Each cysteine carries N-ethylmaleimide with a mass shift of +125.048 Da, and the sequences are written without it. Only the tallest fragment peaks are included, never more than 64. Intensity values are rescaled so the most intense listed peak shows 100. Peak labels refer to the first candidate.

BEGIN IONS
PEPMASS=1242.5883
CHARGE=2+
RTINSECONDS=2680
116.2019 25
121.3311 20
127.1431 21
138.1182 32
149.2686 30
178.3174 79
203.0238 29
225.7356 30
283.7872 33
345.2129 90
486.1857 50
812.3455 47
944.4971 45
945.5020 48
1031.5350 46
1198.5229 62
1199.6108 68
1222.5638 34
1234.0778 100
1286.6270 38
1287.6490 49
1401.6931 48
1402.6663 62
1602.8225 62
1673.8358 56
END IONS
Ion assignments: 345.2129: y3 | 944.4971: y10 | 1031.5350: y11 | 1199.6108: y13 | 1401.6931: y15 | 486.1857: b5 | 812.3455: b9 | 1198.5229: b13 | 1234.0778: precursor-NH3++ | 945.5020: y10 M+1
Candidate: PADDSPSAAASLDSPASPSTAAATPTK (fairly high)
Chemical formula: C103H166N28O43; Calculated monoisotopic mass: 2483.1664 Da; Explained intensity: 50%; Backbone bonds with an ion: 8 of 26; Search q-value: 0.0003; Protein: Putative cytoplasm protein (FGENESH: predicted gene_5.238, A0A0K3CE33); Protein's organism: Rhodotorula toruloides; Precursor neutral mass: 2483.162 Da

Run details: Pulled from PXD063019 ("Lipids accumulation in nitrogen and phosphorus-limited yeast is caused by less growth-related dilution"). The study covers Yarrowia lipolytica and Rhodotorula toruloides. Sample conditions: strain: IFO0880; material: cells; method: label-free data-dependent acquisition, Orbitrap Fusion Lumos. Peptides were produced with trypsin as the protease. The fragmentation method was HCD.